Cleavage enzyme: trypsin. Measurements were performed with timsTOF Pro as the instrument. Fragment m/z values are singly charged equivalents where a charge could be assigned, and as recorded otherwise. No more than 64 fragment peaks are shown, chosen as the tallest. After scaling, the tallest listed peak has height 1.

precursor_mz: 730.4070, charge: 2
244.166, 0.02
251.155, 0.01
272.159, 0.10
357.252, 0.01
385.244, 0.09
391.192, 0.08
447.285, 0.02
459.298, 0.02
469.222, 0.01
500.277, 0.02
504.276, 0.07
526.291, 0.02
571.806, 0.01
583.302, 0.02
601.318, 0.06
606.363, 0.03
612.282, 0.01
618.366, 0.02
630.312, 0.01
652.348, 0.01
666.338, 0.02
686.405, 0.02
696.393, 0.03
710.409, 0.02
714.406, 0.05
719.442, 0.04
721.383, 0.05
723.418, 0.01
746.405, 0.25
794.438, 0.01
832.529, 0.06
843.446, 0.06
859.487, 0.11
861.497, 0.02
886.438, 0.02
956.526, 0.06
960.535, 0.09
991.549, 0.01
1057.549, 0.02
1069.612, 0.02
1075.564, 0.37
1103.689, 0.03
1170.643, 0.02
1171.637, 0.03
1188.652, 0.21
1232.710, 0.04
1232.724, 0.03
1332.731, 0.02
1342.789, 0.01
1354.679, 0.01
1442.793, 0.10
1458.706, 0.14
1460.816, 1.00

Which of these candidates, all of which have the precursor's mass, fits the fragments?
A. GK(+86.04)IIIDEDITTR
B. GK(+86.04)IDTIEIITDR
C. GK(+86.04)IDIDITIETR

Option B: GK(+86.04)IDTIEIITDR.

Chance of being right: 0.90
Identified fragments: 244.17: a2 | 272.16: b2 | 357.25: a3 | 385.24: b3 | 391.19: y3 | 500.28: b4 | 504.28: y4 | 583.30: b5-H2O | 601.32: b5 | 686.41: a6 | 696.39: b6-H2O | 714.41: b6 | 746.41: y6 | 843.45: b7 | 859.49: y7 | 956.53: b8 | 960.54: y8 | 1057.55: y9-H2O | 1069.61: b9 | 1075.56: y9 | 1170.64: b10 | 1188.65: y10